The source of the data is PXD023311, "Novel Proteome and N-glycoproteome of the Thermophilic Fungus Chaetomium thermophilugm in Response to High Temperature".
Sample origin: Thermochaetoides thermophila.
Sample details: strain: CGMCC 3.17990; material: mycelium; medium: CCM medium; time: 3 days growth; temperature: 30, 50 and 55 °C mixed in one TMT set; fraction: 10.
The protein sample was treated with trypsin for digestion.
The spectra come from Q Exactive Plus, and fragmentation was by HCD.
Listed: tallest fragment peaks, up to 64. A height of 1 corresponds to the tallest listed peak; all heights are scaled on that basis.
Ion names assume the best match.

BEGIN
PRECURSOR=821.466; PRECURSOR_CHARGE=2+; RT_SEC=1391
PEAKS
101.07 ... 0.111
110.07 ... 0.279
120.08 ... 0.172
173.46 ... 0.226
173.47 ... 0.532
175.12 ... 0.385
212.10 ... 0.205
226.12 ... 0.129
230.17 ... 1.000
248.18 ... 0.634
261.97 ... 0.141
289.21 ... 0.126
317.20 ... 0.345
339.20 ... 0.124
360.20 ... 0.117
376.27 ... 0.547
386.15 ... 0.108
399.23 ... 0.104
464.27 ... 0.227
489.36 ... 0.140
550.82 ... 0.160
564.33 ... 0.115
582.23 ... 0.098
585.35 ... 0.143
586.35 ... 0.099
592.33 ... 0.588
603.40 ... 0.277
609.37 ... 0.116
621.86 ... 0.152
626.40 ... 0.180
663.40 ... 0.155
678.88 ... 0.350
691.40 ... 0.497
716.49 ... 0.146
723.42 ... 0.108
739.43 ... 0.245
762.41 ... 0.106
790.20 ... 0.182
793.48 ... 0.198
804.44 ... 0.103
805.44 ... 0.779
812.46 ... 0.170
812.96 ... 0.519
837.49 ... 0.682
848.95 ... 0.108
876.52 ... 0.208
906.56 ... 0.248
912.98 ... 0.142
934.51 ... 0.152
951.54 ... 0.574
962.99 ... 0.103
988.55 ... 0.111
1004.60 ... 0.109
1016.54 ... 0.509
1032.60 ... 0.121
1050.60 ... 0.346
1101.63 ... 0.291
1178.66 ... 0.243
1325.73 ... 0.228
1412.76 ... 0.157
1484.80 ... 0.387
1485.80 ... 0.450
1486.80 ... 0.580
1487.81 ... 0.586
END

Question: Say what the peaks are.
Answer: 175.12 (y1 +R); 626.40 (y5); 837.49 (y7 +PN); 951.54 (y8 +N); 1050.60 (y9 +V); 1178.66 (y10 +Q); 1325.73 (y11 +F); 317.20 (b1 +[+229.1629]-S); 464.27 (b2 +F); 592.33 (b3 +Q); 691.40 (b4 +V); 805.44 (b5 +N); 1016.54 (b7 +PN); 399.23 (y3-NH3); 609.37 (y5-NH3); 723.42 (y6-NH3); 934.51 (y8-NH3); 289.21 (a1); 564.33 (a3); 663.40 (a4); 812.46 (precursor-H2O^2+); 812.96 (precursor-NH3^2+); 212.10 (int(NP)); 339.20 (int(PIQ)); 101.07 (imm(Q)); 120.08 (imm(F)); 230.17 (whole tag)

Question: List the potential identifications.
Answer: [+229.1629]-SFQVNPNPIQIR - 99%

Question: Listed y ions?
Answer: y1, y5, y7, y8, y9, y10 and y11.

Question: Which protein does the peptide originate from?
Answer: tRNA pseudouridine synthase 1 (CTHT_0021520, G0S3J9, Chaetomium thermophilum), residues 480 to 491.